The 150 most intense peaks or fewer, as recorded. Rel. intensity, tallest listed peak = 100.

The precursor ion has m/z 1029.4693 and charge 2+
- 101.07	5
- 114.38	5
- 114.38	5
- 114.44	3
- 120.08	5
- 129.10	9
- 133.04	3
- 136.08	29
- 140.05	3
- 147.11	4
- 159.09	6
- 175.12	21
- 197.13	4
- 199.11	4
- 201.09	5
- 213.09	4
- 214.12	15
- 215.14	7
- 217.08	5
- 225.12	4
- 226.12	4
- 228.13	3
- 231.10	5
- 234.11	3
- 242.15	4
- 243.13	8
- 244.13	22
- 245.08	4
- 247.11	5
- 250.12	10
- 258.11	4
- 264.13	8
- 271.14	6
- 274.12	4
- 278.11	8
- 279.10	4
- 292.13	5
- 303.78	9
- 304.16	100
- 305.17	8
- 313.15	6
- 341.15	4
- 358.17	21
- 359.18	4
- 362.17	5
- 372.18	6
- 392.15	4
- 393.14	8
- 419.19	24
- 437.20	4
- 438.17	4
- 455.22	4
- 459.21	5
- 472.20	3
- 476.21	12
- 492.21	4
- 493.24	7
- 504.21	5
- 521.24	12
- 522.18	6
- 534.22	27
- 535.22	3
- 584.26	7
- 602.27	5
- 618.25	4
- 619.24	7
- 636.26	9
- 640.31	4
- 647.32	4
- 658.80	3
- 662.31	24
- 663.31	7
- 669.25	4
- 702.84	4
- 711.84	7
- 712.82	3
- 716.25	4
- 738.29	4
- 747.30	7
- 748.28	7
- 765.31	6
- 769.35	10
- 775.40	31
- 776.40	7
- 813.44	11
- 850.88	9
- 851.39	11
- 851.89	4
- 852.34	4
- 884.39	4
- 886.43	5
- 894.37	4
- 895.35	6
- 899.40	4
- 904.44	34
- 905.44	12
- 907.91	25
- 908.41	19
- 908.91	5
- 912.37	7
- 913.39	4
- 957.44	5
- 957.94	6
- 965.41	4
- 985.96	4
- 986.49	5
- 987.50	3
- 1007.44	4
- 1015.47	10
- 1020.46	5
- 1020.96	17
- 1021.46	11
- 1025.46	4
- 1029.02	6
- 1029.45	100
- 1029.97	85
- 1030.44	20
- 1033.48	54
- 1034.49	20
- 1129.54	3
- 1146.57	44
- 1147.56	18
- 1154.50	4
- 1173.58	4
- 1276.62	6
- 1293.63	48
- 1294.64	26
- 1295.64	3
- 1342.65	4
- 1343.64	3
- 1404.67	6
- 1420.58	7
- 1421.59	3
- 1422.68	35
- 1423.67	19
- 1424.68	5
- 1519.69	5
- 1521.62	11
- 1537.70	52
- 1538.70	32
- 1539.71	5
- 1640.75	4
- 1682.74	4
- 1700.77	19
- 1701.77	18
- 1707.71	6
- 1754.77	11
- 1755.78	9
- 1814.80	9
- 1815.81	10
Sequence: SGVNYDEFLEELKDDER
P(correct): 0.99
Close rivals: none
Modifications: none | Elemental formula: C88H132N22O35 | Bonds covered: 16 of 16 | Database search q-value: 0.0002 | Protein match: Coactosin-like protein (LOC116289870, A0A6P8HC14) | Location: 41-57
What each peak is: y2 304.16 | y8 1033.48 | y12 1537.70 | y10 1293.63 | y9 1146.57 | y11 1422.68 | y7 904.44 | y12 iso1 1538.70 | y6 775.40 | imm. Y 136.08 | y4 534.22 | y10 iso1 1294.64 | y14^2 907.91 | y5 662.31 | y3 419.19 | b3 244.13 | b4 358.17 | y1 175.12 | y8 iso1 1034.49 | y11 iso1 1423.67 | y13 1700.77 | y14^2 iso1 908.41 | y13 iso1 1701.77 | y9 iso1 1147.56 | prec-NH3^2 1020.96 | VN internal 214.12 | b5 521.24 | y7 iso1 905.44 | b15 1754.77 | prec-NH3^2 iso1 1021.46 | y13^2 iso1 851.39 | NY-CO internal 250.12 | y8-H2O 1015.47 | y12^2 769.35 | y14 iso1 1815.81 | y13^2 850.88 | b15 iso1 1755.78 | y14 1814.80 | b6 636.26 | NY internal 278.11 | y2 iso1 305.17 | LE internal 243.13 | NYD internal 393.14 | b8 912.37 | b6-NH3 619.24 | y11^2 711.84 | y6 iso1 776.40 | b7-NH3 748.28 | a5 493.24 | LE-CO internal 215.14 | b7-H2O 747.30 | y5 iso1 663.31 | y11-H2O 1404.67 | y15^2 iso1 957.94 | GVN internal 271.14 | b8-NH3 895.35 | b7 765.31 | LEE internal 372.18 | y10-NH3 1276.62 | NYDE internal 522.18 | y7-H2O 886.43 | prec-H2O^2 1020.46 | y15^2 957.44 | y14^2 iso2 908.91 | y12-H2O 1519.69 | b5-NH3 504.21 | DE-CO internal 217.08 | imm. F 120.08 | y11 iso2 1424.68 | y12 iso2 1539.71 | DEF internal 392.15 | y13^2 iso2 851.89 | DE internal 245.08 | y14-NH3^2 899.40 | b4 iso1 359.18 | LE-H2O internal 225.12 | b9 1025.46 | YD internal 279.10 | y10^2 647.32 | b4-NH3 341.15 | VNYD internal 492.21 | y11-H2O^2 702.84 | b10 1154.50 | b3-H2O 226.12 | y16^2 985.96 | b6-H2O 618.25 | b8-H2O 894.37 | b9-H2O 1007.44 | y4 iso1 535.22 | y10 iso2 1295.64 | y9-NH3 1129.54

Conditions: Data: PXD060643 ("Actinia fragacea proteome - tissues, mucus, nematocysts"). Organism(s): Actinia fragacea. Recorded for this sample: extract: SDT buffer protein extract, trypsin digest. Proteolytic enzyme: trypsin. Fragmentation was carried out by HCD, with Q Exactive HF as the instrument.